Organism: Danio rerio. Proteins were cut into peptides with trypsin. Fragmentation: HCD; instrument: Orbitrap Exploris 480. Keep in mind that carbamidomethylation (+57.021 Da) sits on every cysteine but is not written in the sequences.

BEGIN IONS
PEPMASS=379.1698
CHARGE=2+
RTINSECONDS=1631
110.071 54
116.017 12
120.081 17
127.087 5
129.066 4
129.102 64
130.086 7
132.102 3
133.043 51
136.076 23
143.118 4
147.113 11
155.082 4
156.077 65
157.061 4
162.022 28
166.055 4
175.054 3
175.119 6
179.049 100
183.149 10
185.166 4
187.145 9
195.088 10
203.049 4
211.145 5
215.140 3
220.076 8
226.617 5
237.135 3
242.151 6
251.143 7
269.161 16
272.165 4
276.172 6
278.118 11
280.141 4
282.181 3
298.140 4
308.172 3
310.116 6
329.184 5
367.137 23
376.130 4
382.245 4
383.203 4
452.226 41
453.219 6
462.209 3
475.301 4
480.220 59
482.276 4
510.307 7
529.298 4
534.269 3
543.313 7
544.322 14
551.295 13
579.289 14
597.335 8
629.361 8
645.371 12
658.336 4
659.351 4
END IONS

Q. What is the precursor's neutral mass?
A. 756.325 Da, found by subtracting 1.00728 from the m/z and multiplying the difference by 2.

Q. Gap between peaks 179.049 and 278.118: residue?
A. gap=99.069; residue=valine (V); residue mass=99.068

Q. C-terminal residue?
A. That is cysteine (C).

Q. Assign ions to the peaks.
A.
110.071  Imm-H
133.043  Imm-C(cam)
179.049  y1
195.088  b2
278.118  y2
310.116  b3
367.137  b4
452.226  a5
462.209  b5-H2O
480.220  b5
551.295  a6
579.289  b6

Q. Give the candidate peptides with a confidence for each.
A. HGDGIVC (prob. 0.95)